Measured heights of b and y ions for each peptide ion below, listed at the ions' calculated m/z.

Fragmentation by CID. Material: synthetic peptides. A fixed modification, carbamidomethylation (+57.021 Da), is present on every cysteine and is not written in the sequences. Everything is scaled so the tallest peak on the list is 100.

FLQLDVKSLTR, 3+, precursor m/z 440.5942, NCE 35
261.16 13 b2
302.69 1 y5^2+
352.23 47 y6^2+
389.25 4 y3
409.74 2 y7^2+
466.27 19 b8^2+
476.28 8 y4
530.31 100 y9^2+
586.85 12 y10^2+
617.33 12 b5

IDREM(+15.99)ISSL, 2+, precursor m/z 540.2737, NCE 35
219.13 40 y2
229.12 3 b2
306.17 24 y3
331.15 2 b5^2+
385.22 5 b3
387.69 6 b6^2+
419.25 10 y4
426.22 3 y7^2+
431.21 14 b7^2+
474.73 65 b8^2+
483.73 12 y8^2+
514.26 10 b4
566.29 4 y5
661.30 24 b5
695.33 2 y6
774.38 100 b6
851.43 7 y7
861.41 73 b7
948.45 22 b8
966.46 5 y8

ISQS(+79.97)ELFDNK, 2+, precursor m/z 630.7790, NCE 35
201.12 7 b2
261.16 70 y2
329.18 2 b3
376.18 59 y3
383.19 1 y6^2+
466.69 54 y7^2+
496.18 3 b4
523.25 100 y4
530.72 43 y8^2+
574.24 46 y9^2+
636.34 15 y5
738.31 13 b6
765.38 12 y6
885.38 15 b7
932.38 21 y7
1000.40 44 b8
1060.43 4 y8
1114.45 7 b9
1147.47 10 y9

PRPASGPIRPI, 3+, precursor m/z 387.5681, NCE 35
127.58 1 b2^2+
211.63 3 b4^2+
229.15 4 y2
254.16 11 b2
255.15 7 b5^2+
283.66 22 b6^2+
298.20 100 y5^2+
326.71 29 y6^2+
332.18 12 b7^2+
370.23 5 y7^2+
422.25 8 b4
454.27 10 y9^2+
466.77 9 b9^2+
498.34 21 y4
509.28 13 b5
515.30 7 b10^2+
532.32 2 y10^2+
566.30 36 b6
595.39 20 y5
652.41 4 y6
739.45 1 y7

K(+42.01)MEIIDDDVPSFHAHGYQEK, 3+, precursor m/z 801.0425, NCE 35
276.16 1 y2
284.14 2 y4^2+
302.15 15 b2
381.18 2 y6^2+
386.70 1 b6^2+
404.21 2 y3
416.70 1 y7^2+
431.20 20 b3
485.23 2 y8^2+
544.28 17 b4
558.76 3 y9^2+
567.28 3 y4
599.79 4 b10^2+
602.28 2 y10^2+
624.30 4 y5
643.30 2 b11^2+
650.81 26 y11^2+
657.36 8 b5
700.34 40 y12^2+
716.84 5 b12^2+
757.85 14 y13^2+
761.36 5 y6
772.39 10 b6
785.37 6 b13^2+
815.37 16 y14^2+
820.88 2 b14^2+
832.39 5 y7
872.88 55 y15^2+
887.42 5 b7
889.41 3 b15^2+
917.93 1 b16^2+
929.42 78 y16^2+
969.45 3 y8
985.97 46 y17^2+
999.46 3 b17^2+
1002.44 7 b8
1050.49 100 y18^2+
1063.49 4 b18^2+
1101.51 5 b9
1116.01 4 y19^2+
1116.52 9 y9
1128.01 3 b19^2+
1300.61 8 y11
1399.68 2 y12